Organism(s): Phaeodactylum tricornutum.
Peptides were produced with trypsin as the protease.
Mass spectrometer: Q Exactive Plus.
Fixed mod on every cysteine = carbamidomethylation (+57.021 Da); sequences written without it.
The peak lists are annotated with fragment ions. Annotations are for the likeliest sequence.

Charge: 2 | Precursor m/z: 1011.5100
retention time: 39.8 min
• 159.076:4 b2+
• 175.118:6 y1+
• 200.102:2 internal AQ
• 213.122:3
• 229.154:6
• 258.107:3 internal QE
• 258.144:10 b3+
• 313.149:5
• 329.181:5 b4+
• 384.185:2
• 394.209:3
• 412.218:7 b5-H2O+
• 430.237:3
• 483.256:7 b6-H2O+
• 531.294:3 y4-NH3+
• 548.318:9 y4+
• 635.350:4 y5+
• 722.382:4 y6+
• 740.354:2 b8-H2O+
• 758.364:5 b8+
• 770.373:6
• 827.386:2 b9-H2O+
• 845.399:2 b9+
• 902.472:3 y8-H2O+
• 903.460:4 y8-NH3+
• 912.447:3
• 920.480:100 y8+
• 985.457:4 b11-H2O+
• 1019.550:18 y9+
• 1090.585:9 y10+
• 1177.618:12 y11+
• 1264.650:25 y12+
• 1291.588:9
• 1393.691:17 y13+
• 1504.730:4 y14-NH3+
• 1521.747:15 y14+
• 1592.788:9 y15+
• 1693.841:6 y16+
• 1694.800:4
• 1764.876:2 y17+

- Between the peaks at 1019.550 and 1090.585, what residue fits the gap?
  Observed 71.035, residue mass 71.037, matched to alanine (A).

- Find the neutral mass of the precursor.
  2021.005 Da, where the mass equals 2 times (m/z − 1.00728).

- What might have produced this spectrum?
  SAVATAQESSAVPTSSPLYR
Confidence: 99%

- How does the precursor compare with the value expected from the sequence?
  Calc. m/z 1011.5106, error -0.5 ppm.

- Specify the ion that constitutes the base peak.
  What appears at m/z 920.480 is y8+, namely the last 8 residues (PTSSPLYR), charge 1+.